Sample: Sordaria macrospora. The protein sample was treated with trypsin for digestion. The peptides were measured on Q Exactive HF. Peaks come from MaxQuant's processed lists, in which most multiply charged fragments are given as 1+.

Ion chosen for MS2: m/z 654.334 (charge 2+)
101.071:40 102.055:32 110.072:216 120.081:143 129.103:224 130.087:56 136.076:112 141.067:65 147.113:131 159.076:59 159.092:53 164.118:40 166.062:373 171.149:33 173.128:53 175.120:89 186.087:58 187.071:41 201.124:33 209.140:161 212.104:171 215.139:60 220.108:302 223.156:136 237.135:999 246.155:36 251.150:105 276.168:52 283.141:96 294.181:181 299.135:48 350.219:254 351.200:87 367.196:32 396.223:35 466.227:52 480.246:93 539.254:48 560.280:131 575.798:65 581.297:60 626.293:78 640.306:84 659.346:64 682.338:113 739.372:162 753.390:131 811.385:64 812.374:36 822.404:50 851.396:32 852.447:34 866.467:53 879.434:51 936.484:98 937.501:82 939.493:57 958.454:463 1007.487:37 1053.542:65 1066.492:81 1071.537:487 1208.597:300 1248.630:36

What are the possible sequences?
* VHIFETTGEFK, almost certain

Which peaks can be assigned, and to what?
102.06,Imm-E
110.07,Imm-H
120.08,Imm-F
129.10,y1-18
130.09,y1-17
141.07,int TG-18
147.11,y1
159.08,int TG
187.07,int GE
209.14,a2
223.16,int HI-28
237.14,b2
251.15,int HI
294.18,y2
350.22,b3
480.25,y4
581.30,y5
682.34,y6
811.39,y7
958.45,y8
1071.54,y9
1208.60,y10

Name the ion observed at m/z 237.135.
m/z 237.135 is labelled b2, which refers to the first 2 residues (VH), charge 1+.

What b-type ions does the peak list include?
b2 and b3.

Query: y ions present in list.
y1, y2, y4, y5, y6, y7, y8, y9 and y10.

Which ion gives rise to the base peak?
The peak at m/z 237.135 comes from b2, that is, the first 2 residues (VH), charge 1+.